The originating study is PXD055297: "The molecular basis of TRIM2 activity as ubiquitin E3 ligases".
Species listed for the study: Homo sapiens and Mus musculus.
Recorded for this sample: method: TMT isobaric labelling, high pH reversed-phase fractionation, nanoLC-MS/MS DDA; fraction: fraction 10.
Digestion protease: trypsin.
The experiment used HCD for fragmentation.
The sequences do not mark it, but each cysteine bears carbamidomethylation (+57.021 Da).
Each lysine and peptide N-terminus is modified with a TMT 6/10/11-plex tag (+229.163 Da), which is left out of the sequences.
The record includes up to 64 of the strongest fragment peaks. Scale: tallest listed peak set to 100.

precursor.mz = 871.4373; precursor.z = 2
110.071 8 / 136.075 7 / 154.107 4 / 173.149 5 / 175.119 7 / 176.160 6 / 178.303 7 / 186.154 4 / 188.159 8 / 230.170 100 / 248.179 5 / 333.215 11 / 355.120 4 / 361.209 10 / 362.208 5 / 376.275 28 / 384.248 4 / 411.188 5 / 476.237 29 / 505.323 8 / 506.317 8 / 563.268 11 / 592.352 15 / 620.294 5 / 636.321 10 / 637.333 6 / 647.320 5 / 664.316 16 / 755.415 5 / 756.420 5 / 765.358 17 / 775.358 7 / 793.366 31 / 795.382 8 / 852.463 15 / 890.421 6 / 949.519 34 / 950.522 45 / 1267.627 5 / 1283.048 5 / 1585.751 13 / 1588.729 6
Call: MDSTEPPYSQ(deam)K [99%]
Mods: deamidation on Q10; Calculated mass: 1740.8646 Da; Matched intensity: 63%; Bond coverage: 10 of 10; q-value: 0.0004; Observed mass: 1740.860 Da; Order taken from the database: none
Peak labels: 376.275 y1 | 505.323 y2 | 592.352 y3 | 755.415 y4 | 852.463 y5 | 949.519 y6 | 361.209 b1 | 476.237 b2 | 563.268 b3 | 664.316 b4 | 793.366 b5 | 890.421 b6 | 775.358 b5-H2O | 333.215 a1 | 636.321 a4 | 136.075 immonium Y | 230.170 whole tag